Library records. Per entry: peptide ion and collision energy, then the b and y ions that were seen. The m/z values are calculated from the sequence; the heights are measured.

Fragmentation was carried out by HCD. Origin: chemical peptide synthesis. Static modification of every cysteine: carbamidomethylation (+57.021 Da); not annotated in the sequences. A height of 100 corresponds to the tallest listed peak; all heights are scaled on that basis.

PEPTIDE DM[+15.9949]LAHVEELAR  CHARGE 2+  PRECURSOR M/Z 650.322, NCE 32
175.1190	38	y1+
246.1561	6	y2+
263.0696	68	b2+
359.2401	11	y3+
376.1537	38	b3+
427.2299	61	y7++
447.1908	12	b4+
462.7485	31	y8++
488.2827	13	y4+
519.2905	31	y9++
584.2497	14	b5+
592.8082	26	y10++
617.3253	55	y5+
683.3181	6	b6+
716.3937	70	y6+
812.3607	15	b7+
853.4526	100	y7+
924.4897	56	y8+
941.4033	8	b8+
1037.5739	19	y9+
1054.4874	15	b9+
1125.5245	2	b10+

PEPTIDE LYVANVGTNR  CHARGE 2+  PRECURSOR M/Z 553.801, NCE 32
175.1190	5	y1+
277.1547	86	b2+
289.1619	2	y2+
330.6748	1	y6++
366.1934	1	y7++
376.2231	14	b3+
390.2096	4	y3+
415.7276	1	y8++
447.2310	54	y4+
497.2592	1	y9++
546.2994	20	y5+
561.3031	2	b5+
660.3423	47	y6+
731.3795	100	y7+
830.4479	100	y8+
993.5112	11	y9+

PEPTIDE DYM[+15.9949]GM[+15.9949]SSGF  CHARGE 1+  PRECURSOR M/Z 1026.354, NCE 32
166.0863	9	y1+
223.1077	20	y2+
279.0975	29	b2+
310.1397	7	y3+
397.1718	15	y4+
426.1329	80	b3+
483.1544	100	b4+
544.2072	8	y5+
601.2286	11	y6+
630.1898	26	b5+
717.2219	5	b6+
748.2640	6	y7+